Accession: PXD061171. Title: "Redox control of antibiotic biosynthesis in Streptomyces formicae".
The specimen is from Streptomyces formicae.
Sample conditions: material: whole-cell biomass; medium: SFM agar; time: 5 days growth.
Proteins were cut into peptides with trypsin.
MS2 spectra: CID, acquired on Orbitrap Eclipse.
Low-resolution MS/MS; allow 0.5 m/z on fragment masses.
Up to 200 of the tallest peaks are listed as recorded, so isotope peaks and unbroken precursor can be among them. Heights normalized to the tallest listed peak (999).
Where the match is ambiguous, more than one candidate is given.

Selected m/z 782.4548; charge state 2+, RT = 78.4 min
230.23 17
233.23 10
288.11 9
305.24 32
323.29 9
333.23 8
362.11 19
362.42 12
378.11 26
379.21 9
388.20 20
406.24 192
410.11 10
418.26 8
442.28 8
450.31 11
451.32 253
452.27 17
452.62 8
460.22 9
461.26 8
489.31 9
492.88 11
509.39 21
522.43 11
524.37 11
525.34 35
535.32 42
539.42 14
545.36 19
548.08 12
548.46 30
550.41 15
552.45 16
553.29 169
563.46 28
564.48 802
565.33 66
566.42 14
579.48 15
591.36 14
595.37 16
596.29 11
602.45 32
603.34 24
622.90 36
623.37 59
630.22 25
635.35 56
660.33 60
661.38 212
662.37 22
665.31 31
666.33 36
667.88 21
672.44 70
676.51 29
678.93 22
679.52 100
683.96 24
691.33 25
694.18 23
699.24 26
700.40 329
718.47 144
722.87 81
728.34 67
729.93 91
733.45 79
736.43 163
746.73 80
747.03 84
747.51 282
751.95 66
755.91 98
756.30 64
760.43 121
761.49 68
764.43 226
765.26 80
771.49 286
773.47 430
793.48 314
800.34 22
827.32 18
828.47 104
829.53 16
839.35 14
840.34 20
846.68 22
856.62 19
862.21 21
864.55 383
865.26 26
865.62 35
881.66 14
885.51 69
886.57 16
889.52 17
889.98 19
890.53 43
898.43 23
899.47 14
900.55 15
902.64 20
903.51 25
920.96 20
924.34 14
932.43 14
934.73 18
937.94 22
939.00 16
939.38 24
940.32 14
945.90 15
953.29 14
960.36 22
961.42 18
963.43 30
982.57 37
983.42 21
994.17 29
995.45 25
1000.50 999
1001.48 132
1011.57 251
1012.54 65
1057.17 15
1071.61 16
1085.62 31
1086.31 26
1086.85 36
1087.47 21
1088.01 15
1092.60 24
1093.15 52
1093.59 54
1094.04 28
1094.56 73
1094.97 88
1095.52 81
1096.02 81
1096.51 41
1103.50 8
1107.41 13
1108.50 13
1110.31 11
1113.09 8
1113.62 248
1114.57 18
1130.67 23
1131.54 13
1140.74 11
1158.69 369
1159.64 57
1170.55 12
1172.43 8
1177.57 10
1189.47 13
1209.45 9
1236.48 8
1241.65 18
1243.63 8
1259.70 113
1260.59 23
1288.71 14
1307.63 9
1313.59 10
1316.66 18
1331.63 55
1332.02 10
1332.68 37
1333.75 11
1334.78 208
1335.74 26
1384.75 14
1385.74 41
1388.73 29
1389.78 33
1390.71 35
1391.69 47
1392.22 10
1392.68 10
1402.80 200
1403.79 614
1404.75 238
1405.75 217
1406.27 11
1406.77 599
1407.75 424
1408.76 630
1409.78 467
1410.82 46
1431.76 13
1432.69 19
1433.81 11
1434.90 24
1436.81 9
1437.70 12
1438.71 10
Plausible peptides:
#1 [TMTpro]-TFFAGGDLK[TMTpro] (prob. 99%)
Modifications: a TMTpro tag on the N-terminus and a TMTpro tag on K9
Chemical formula: C61[13C]14H116N12[15N]4O19
Calculated monoisotopic mass: 1562.8954 Da
Precursor error: -0.2 ppm
Bonds covered: 8 of 8
Observed mass: 1562.895 Da
Residues the ladder does not order: none
Annotation: b1 at 406.24; y1 at 451.32; y1 M+1 at 452.27; a2 at 525.34; b2-H2O at 535.32; b2 at 553.29; y2 at 564.48; y2 M+1 at 565.33; y3-H2O at 661.38; a3 at 672.44; y3 at 679.52; b3 at 700.40; y4-H2O at 718.47; y4 at 736.43; b4 at 771.49; p-H2O^2 at 773.47; y5 at 793.48; b5 at 828.47; b5 M+1 at 829.53; y6 at 864.55; b6 at 885.51; b6 M+1 at 886.57; b7-H2O at 982.57; b7-H2O M+1 at 983.42; b7 at 1000.50; b7 M+1 at 1001.48; y7 at 1011.57; y7 M+1 at 1012.54; a8 at 1085.62; b8-H2O at 1095.52; b8 at 1113.62; b8 M+1 at 1114.57; y8 at 1158.69; y8 M+1 at 1159.64